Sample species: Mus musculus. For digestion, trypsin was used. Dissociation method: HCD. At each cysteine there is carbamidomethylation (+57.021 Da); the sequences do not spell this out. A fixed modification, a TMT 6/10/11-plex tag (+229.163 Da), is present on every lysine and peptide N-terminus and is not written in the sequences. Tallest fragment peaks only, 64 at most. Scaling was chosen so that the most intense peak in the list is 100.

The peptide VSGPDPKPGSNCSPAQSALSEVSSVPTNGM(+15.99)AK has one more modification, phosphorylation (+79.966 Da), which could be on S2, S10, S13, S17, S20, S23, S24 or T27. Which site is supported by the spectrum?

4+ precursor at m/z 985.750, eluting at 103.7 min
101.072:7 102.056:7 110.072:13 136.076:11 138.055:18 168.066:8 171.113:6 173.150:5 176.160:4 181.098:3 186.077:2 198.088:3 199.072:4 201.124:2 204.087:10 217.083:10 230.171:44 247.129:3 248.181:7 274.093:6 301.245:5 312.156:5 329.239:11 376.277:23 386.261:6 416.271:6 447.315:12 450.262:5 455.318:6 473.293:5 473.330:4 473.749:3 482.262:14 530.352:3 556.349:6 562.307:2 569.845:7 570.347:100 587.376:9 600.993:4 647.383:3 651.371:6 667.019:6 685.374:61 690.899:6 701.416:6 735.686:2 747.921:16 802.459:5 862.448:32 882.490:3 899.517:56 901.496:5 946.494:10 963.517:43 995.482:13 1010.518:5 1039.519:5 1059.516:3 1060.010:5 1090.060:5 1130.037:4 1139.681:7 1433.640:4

There is a fit between b10++ at 690.899 and b11++ at 747.921 and S13, and none between b10++ at 690.899 and b11++ at 747.921 and S10. A modification at S13 accounts for b15++ at 995.482 and b16++ at 1059.516, whereas one at S17 does not. The assignment to S13 agrees with b15++ at 995.482 and b16++ at 1059.516, while the assignment to S20 does not. Localized to S13: VSGPDPKPGSNCS(+79.97)PAQSALSEVSSVPTNGM(+15.99)AK.

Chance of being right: 0.99
Assigned peaks: 101.072: Q immonium | 102.056: E immonium | 199.072: internal SE-H2O | 201.124: internal LS | 217.083: internal SE | 230.171: whole tag | 301.245: a1 | 329.239: b1 | 376.277: y1 | 416.271: b2 | 447.315: y2 | 450.262: y7-CH4SO++ | 455.318: internal PK | 473.293: b3 | 473.749: y7-NH3++ | 482.262: y7++ | 530.352: y3-CH4SO | 570.347: b4 | 587.376: y4-CH4SO | 647.383: b9++ | 651.371: y4 | 685.374: b5 | 690.899: b10++ | 701.416: y5-CH4SO | 747.921: b11++ | 802.459: y6-CH4SO | 862.448: b13-H3PO4++ | 899.517: y7-CH4SO | 946.494: y7-NH3 | 963.517: y7 | 995.482: b15++ | 1010.518: b16-H3PO4++ | 1059.516: b16++ | 1060.010: b16++ 13C | 1130.037: b18-NH3++ | 1139.681: b7